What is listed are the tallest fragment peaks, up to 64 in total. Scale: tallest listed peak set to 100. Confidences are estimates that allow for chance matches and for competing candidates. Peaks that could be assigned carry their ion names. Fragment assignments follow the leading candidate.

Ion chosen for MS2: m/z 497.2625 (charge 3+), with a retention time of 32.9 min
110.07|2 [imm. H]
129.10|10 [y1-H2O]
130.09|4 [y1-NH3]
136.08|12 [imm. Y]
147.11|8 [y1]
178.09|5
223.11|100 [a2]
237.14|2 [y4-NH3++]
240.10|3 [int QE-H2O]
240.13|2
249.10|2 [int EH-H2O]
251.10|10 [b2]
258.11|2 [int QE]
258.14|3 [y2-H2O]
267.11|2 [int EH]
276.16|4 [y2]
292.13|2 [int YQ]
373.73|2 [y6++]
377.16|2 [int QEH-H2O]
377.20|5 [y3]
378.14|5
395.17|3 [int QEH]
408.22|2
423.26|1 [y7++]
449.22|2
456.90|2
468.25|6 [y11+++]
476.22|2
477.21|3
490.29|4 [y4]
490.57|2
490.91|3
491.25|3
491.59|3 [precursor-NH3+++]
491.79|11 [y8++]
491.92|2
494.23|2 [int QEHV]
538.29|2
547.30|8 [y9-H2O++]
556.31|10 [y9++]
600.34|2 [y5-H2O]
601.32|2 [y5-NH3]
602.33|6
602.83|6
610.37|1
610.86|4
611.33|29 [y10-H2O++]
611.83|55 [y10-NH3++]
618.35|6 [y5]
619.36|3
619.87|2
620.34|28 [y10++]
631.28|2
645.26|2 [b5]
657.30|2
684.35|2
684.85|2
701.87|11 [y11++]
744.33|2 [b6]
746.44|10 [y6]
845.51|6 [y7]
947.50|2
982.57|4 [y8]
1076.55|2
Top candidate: SYQEHVKQLTEK - 0.99
Molecular formula: C65H104N18O22; Calculated mass: 1488.7573 Da; Error: +5.6 ppm; Bond coverage: 11 of 11; Precursor neutral mass: 1488.766 Da

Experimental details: Species of origin: Homo sapiens. Proteins were subjected to digestion with trypsin. The fragmentation method was HCD.